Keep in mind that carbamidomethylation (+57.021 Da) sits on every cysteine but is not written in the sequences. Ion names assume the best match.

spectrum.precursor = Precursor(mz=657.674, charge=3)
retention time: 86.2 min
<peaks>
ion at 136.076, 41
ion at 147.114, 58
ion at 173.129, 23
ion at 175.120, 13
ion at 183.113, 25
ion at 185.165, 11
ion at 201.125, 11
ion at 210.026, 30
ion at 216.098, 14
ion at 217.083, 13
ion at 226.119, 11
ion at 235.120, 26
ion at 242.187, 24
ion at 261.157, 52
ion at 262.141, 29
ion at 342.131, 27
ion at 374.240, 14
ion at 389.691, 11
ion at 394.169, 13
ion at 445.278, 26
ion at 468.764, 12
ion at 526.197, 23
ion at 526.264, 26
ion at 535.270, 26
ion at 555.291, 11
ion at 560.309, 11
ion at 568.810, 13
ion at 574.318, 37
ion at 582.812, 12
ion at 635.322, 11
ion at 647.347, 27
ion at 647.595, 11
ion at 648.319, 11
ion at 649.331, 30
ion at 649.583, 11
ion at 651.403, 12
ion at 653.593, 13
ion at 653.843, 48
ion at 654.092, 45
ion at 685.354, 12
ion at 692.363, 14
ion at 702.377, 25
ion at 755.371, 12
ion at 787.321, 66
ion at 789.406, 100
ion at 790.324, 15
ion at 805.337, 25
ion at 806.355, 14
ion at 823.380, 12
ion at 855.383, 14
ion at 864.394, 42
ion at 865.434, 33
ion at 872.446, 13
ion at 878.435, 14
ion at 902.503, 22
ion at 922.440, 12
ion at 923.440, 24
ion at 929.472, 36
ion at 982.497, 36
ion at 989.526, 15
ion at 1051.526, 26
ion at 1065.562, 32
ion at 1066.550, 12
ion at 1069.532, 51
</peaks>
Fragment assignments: y1 +K 147.114, y2 +N 261.157, y3 +L 374.240, y4 +A 445.278, y5 +E 574.318, y6 +Q 702.377, y7 +S 789.406, y8 +L 902.503, y9 +S 989.526, y16++ 872.446, y17++ +N 929.472, b6 651.403, b9 +SED 982.497, b10 +S 1069.532, b10++ 535.270, b12++ +LS 635.322, y6-NH3 685.354, b10-H2O 1051.526, b10-H2O++ 526.264, b11-H2O++ 582.812, b14-NH3++ 755.371, internal IS-CO 173.129, internal IS-H2O 183.113, internal IS 201.125, internal SQ 216.098, internal SE 217.083
Candidate peptides:
  LNGRPISEDSLSQEALNK (confident, 99%)
Mods: none | Theoretical neutral mass: 1970.0069 Da | Cleavages seen: 12 of 17 | Source protein: Solute carrier family 22 member 7 (Slc22a7, Q91WU2) | Protein positions: 302-319 | Observed mass: 1970.000 Da | Order not fixed by the main ion series: G3-I6, S7-D9

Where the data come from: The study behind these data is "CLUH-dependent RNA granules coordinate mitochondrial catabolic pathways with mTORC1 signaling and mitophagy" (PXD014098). The sample is from Mus musculus. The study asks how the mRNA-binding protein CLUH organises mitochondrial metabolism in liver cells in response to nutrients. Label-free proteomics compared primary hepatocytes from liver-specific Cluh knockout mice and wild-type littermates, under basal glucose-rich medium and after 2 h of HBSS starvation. Sample conditions: material: primary hepatocytes; genotype: liver-specific Cluh knockout. Proteolysis was carried out with trypsin. Acquired on Q Exactive with HCD.